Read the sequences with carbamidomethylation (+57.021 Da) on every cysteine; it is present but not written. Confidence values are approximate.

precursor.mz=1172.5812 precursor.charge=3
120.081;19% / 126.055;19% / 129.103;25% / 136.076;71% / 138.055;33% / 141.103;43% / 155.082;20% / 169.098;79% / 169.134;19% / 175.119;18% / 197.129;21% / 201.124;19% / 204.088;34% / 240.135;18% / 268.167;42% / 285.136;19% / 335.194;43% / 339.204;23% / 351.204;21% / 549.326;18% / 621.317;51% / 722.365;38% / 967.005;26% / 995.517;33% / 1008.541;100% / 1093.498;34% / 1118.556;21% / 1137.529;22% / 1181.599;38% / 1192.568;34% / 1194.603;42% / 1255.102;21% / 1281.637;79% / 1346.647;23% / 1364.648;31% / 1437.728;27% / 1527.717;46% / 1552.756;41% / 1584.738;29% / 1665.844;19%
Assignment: FHVDSISSGYVTAYGPGLINGVSGEPSQFTISTK
Match confidence: strong, 90%
Modifications: none
Chemical formula: C158H239N39O52
Monoisotopic mass: 3514.7256 Da
Intensity explained: 53%
Cleavages seen: 13 of 33
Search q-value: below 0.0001
Order not fixed by the main ion series: F1-H2, V3-Y10, T12-A13, P16-N20, G21-V22, G24-E25, P26-S27, Q28-F29, T30-I31, S32-K34
Assignments: imm(F) 120.08 | y1-18 129.10 | imm(Y) 136.08 | internal GP 155.08 | internal SI 201.12 | internal PGL 268.17 | b2 285.14 | y3 335.19 | y5 549.33 | y9 1008.54 | b10 1093.50 | b11 1192.57 | y11 1194.60 | y12 1281.64 | b27(2+) 1346.65 | b13 1364.65 | y14 1437.73 | b14 1527.72 | b15 1584.74

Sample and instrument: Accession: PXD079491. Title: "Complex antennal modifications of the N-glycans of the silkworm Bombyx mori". The biological source of the sample is Bombyx mori. Recorded for this sample: extract: HILIC glycopeptide enrichment, trypsin in-solution digest. The digest was prepared with trypsin. Fragmentation: HCD; instrument: Q Exactive HF.